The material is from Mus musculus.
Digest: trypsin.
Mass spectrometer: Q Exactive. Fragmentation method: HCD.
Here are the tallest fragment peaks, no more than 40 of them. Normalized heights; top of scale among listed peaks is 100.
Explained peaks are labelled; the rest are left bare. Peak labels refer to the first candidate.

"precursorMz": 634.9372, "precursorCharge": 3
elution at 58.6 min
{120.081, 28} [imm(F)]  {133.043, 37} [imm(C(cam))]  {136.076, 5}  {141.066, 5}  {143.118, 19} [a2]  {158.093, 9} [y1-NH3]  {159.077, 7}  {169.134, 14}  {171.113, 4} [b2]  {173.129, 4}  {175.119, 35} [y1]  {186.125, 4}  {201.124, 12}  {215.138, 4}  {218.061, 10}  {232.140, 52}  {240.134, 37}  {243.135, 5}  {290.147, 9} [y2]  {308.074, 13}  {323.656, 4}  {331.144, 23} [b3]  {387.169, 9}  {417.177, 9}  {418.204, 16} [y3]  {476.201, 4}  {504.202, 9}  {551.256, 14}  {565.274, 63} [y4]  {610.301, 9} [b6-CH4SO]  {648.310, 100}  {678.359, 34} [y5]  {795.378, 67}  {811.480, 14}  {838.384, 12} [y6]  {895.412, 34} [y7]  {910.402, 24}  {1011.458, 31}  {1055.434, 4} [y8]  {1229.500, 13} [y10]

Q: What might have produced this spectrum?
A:
  GLC[Carbamidomethyl]M[Oxidation]PVSSC[Carbamidomethyl]GC[Carbamidomethyl]IFQDR (0.99)
Probable second peptide in the scan: GTVTDFPGFDGR [z=2] - 159.077 b2, 232.140 y2, 551.256 y5, 648.310 y6, 795.378 y7, 910.402 y8, 1011.458 y9